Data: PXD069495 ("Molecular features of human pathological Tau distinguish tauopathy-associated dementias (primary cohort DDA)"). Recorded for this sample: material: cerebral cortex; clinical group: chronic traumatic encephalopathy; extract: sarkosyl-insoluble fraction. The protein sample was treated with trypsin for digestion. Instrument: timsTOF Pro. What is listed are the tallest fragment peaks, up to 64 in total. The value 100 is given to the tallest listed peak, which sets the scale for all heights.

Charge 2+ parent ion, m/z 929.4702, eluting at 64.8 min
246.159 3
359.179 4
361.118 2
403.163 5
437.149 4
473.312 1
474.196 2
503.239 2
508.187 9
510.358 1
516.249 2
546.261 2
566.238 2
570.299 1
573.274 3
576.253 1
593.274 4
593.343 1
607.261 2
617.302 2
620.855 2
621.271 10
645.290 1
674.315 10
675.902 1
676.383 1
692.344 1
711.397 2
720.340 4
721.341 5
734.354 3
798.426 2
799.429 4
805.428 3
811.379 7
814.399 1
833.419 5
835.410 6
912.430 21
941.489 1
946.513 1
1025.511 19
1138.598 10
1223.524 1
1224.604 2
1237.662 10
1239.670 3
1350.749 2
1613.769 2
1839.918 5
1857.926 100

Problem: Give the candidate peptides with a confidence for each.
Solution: FDC[Propionamide]AIVLLTHGANADAR (0.99)

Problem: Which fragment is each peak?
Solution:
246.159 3 y2
359.179 4 ?
361.118 2 internal-DC[Propionamide]A
403.163 5 ?
437.149 4 b3
473.312 1 ?
474.196 2 ?
503.239 2 ?
508.187 9 b4
510.358 1 ?
516.249 2 ?
546.261 2 y5
566.238 2 ?
570.299 1 ?
573.274 3 ?
576.253 1 ?
593.274 4 a5
593.343 1 ?
607.261 2 ?
617.302 2 y6
620.855 2 ?
621.271 10 b5
645.290 1 ?
674.315 10 y7
675.902 1 ?
676.383 1 ?
692.344 1 a6
711.397 2 y14++
720.340 4 b6
721.341 5 ?
734.354 3 ?
798.426 2 y15++
799.429 4 ?
805.428 3 a7
811.379 7 y8
814.399 1 ?
833.419 5 b7
835.410 6 ?
912.430 21 y9
941.489 1 ?
946.513 1 b8
1025.511 19 y10
1138.598 10 y11
1223.524 1 ?
1224.604 2 ?
1237.662 10 y12
1239.670 3 ?
1350.749 2 y13
1613.769 2 ?
1839.918 5 ?
1857.926 100 parent

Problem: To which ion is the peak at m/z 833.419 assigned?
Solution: m/z 833.419 is due to b7, that is, the first 7 residues (FDCAIVL), charge 1+.

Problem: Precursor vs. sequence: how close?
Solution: The calculated m/z is 929.4674, so the error is +3.0 ppm.

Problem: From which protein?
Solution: 85/88 kDa calcium-independent phospholipase A2 (PLA2G6, O60733), residues 330 to 346.

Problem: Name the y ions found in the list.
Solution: y2, y5, y6, y7, y8, y9, y10, y11, y12, y13, y14 and y15.